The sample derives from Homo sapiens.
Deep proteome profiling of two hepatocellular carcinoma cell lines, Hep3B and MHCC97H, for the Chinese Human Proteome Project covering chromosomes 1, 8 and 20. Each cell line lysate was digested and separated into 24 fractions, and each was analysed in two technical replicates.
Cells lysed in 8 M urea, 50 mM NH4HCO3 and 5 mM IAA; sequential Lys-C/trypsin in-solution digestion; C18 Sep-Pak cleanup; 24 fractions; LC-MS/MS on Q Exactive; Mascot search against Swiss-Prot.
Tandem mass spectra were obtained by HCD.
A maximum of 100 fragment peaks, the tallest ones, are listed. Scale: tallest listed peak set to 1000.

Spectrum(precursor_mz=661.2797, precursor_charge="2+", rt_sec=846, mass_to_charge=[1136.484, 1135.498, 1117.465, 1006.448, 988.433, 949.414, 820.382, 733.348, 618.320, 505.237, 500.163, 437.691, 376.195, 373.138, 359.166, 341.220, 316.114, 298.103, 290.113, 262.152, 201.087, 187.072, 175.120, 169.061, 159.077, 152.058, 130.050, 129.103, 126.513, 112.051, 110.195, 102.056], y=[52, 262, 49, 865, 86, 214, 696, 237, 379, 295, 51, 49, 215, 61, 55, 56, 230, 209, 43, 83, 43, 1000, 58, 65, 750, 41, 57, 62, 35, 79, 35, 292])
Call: DAEGESDLENSR
Conf.: secure
Lower-ranked matches: none in contention
Mods: none
Molecular formula: C50H80N16O26
Theoretical neutral mass: 1320.5430 Da
Precursor error: +1.4 ppm
Cleavages seen: 10 of 11
Observed mass: 1320.545 Da
Order not fixed by the main ion series: D1-A2
Explained peaks: imm E at 102.056; a2+ at 159.077; b2-H2O+ at 169.061; y1+ at 175.120; b2+ at 187.072; int AE at 201.087; y2+ at 262.152; b3-H2O+ at 298.103; b3+ at 316.114; y3-NH3+ at 359.166; b4+ at 373.138; y3+ at 376.195; y4+ at 505.237; y5+ at 618.320; y6+ at 733.348; y7+ at 820.382; y8+ at 949.414; y9-H2O+ at 988.433; y9+ at 1006.448; y10+ at 1135.498